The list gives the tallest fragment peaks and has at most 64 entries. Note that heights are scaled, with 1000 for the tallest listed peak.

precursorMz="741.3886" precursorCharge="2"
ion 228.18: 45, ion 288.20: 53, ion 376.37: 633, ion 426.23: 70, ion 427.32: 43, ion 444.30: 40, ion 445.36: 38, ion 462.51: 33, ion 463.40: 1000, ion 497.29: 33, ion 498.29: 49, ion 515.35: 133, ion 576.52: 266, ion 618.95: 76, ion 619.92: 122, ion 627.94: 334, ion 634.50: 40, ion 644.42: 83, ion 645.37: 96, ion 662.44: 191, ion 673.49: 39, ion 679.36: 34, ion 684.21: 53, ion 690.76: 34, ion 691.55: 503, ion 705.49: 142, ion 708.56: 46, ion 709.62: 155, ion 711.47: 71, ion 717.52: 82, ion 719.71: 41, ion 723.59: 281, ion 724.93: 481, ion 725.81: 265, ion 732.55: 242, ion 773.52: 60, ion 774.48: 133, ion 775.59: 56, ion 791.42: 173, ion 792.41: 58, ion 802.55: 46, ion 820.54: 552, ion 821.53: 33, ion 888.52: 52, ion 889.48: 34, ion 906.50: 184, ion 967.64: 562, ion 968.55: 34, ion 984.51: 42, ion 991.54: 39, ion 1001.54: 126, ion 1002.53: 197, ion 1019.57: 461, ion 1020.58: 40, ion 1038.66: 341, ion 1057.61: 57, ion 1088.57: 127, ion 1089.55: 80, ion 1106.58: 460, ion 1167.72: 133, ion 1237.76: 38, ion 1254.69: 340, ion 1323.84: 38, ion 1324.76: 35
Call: NISEAFEDLSK(tmt)
Match confidence: 0.99
Chemical formula: C62[13C]4H105N14[15N]O23
Explained intensity: 78%
Backbone bonds with an ion: 9 of 10
Organism: Homo sapiens
Observed mass: 1480.763 Da
Identified fragments:
ion 228.18: 45 b2+, ion 288.20: 53 n/a, ion 376.37: 633 y1+, ion 426.23: 70 b4-H2O+, ion 427.32: 43 n/a, ion 444.30: 40 b4+, ion 445.36: 38 n/a, ion 462.51: 33 n/a, ion 463.40: 1000 y2+, ion 497.29: 33 b5-H2O+, ion 498.29: 49 b5-NH3+, ion 515.35: 133 b5+, ion 576.52: 266 y3+, ion 618.95: 76 y9-H2O++, ion 619.92: 122 n/a, ion 627.94: 334 y9++, ion 634.50: 40 a6+, ion 644.42: 83 b6-H2O+, ion 645.37: 96 b6-NH3+, ion 662.44: 191 b6+, ion 673.49: 39 y4-H2O+, ion 679.36: 34 n/a, ion 684.21: 53 n/a, ion 690.76: 34 n/a, ion 691.55: 503 y4+, ion 705.49: 142 n/a, ion 708.56: 46 n/a, ion 709.62: 155 n/a, ion 711.47: 71 n/a, ion 717.52: 82 n/a, ion 719.71: 41 n/a, ion 723.59: 281 n/a, ion 724.93: 481 n/a, ion 725.81: 265 n/a, ion 732.55: 242 p-H2O++, ion 773.52: 60 b7-H2O+, ion 774.48: 133 b7-NH3+, ion 775.59: 56 b7-NH3+ isotope, ion 791.42: 173 b7+, ion 792.41: 58 b7+ isotope, ion 802.55: 46 y5-H2O+, ion 820.54: 552 y5+, ion 821.53: 33 y5+ isotope, ion 888.52: 52 b8-H2O+, ion 889.48: 34 n/a, ion 906.50: 184 b8+, ion 967.64: 562 y6+, ion 968.55: 34 y6+ isotope, ion 984.51: 42 n/a, ion 991.54: 39 a9+, ion 1001.54: 126 b9-H2O+, ion 1002.53: 197 b9-NH3+, ion 1019.57: 461 b9+, ion 1020.58: 40 n/a, ion 1038.66: 341 y7+, ion 1057.61: 57 n/a, ion 1088.57: 127 b10-H2O+, ion 1089.55: 80 n/a, ion 1106.58: 460 b10+, ion 1167.72: 133 y8+, ion 1237.76: 38 y9-NH3+, ion 1254.69: 340 y9+, ion 1323.84: 38 n/a, ion 1324.76: 35 n/a

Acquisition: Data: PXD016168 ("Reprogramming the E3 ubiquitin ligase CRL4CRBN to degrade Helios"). The biological material was derived from Homo sapiens. The sample: run type: fraction series; strain: Jurkat; material: cells; health: T-cell acute lymphoblastic leukemia cell line; time: 4 hours; tmt channels: vehicle (DMSO) x3, ALV1 1 µM, ALV2 1 µM; fraction: 10. Digestion protease: trypsin. Instrument used: Orbitrap Fusion Lumos. Fragmentation used: CID. Fragment m/z values are accurate only to about 0.5.